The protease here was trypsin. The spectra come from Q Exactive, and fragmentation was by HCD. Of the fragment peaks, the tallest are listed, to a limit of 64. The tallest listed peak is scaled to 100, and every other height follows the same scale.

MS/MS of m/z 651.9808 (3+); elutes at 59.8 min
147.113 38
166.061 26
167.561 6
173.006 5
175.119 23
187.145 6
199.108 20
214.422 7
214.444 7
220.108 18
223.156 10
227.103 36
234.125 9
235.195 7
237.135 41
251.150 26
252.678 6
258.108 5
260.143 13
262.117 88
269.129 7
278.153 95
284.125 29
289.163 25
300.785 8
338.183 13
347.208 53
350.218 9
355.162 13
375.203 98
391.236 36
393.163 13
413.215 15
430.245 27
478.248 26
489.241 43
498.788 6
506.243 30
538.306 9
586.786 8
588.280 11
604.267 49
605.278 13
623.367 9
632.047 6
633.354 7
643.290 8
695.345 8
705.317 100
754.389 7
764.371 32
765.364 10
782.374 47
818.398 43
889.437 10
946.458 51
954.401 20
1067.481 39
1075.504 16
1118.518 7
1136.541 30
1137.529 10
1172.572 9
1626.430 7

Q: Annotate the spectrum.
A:
m/z 175.119: y1
m/z 223.156: a2
m/z 251.150: b2
m/z 258.108: internal-EGA
m/z 284.125: internal-PEG
m/z 289.163: y2
m/z 338.183: b3
m/z 355.162: internal-PEGA
m/z 489.241: y4
m/z 586.786: y11^2
m/z 604.267: y5
m/z 695.345: b7
m/z 705.317: y6
m/z 754.389: a8
m/z 764.371: b8-18
m/z 765.364: b8-17
m/z 782.374: b8
m/z 818.398: y7
m/z 889.437: y8
m/z 946.458: y9
m/z 1075.504: y10
m/z 1118.518: b12-18
m/z 1136.541: b12

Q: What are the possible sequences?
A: IHSVNSGSPEGALTDAENR [0.99]

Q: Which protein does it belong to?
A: Family with sequence similarity 114, member A1 (Fam114a1, A0A8I5ZXD6), residues 179 to 197 (not unique: other genes encoding it, 2).